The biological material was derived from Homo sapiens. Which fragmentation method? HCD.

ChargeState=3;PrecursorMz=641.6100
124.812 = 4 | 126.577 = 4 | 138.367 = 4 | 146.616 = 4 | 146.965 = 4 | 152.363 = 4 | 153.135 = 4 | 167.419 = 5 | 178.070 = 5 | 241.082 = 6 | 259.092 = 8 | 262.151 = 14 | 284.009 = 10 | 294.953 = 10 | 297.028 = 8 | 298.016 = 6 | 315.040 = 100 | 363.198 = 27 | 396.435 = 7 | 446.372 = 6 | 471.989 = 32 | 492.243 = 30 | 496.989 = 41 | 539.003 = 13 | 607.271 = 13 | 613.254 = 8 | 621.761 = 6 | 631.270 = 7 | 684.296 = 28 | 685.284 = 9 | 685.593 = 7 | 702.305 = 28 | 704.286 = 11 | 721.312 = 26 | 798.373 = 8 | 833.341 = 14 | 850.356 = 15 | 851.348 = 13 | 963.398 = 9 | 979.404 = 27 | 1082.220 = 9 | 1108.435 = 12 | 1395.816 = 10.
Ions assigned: 262.151 (y2 +SR), 363.198 (y3 +T), 492.243 (y4 +E), 607.271 (y5 +D), 721.312 (y6 +N), 850.356 (y7 +E), 979.404 (y8 +E), 1108.435 (y9 +E), 631.270 (b6), 702.305 (b7 +A), 704.286 (y6-NH3), 613.254 (b6-H2O), 684.296 (b7-H2O), 685.284 (b7-NH3), 798.373 (b8-NH3), 241.082 (EE-H2O internal), 259.092 (EE internal)
Top candidate: QTGQSEALEEENDETSR, probability 99%
Formula: C74H119N23O37
Precursor mass error: -2.9 ppm
Matched intensity: 45%
Bonds covered: 10 of 16
Protein match: Small ribosomal subunit protein mS39 (PTCD3, Q96EY7)
Protein positions: 211-227
Protein's organism: Homo sapiens
Measured neutral mass: 1921.808 Da
Stretches of unproven order: Q1-E6, S16-R17